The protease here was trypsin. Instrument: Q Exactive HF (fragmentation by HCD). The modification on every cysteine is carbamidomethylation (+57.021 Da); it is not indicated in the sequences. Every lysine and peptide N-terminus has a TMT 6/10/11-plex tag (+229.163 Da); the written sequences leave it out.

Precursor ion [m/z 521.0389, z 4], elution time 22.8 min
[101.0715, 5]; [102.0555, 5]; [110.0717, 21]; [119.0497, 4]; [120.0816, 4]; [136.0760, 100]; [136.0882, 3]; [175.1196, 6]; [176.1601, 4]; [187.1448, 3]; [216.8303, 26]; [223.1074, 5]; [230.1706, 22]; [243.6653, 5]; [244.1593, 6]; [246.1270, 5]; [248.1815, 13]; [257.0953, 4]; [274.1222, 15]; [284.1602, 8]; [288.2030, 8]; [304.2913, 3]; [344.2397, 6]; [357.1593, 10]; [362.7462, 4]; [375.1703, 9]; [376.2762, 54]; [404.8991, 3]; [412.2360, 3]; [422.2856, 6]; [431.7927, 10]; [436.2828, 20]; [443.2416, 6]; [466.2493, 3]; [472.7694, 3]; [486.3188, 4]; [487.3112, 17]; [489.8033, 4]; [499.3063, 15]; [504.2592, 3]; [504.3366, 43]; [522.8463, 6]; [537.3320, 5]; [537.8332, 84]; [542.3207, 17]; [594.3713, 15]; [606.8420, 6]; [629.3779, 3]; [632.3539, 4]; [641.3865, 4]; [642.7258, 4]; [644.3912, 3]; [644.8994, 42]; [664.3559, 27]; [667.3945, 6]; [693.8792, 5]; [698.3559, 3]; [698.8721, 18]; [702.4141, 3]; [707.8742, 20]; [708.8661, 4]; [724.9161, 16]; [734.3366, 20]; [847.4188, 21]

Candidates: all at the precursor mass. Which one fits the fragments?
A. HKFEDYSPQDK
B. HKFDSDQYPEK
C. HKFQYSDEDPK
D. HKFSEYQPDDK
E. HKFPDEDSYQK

E, peptide HKFPDEDSYQK.

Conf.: confident
Identified fragments:
imm Y 136.0760
y1 376.2762
y2 504.3366
b7++ 664.3559
whole tag 230.1706
imm H 110.0717
b8++ 707.8742
b3++ 436.2828
b8-H2O++ 698.8721
y2-NH3 487.3112
b5++ 542.3207
y3 667.3945
b6++ 606.8420
y2-NH3++ 244.1593
b7+++ 443.2416
imm Q 101.0715
imm E 102.0555
b2++ 362.7462
imm F 120.0816
b6+++ 404.8991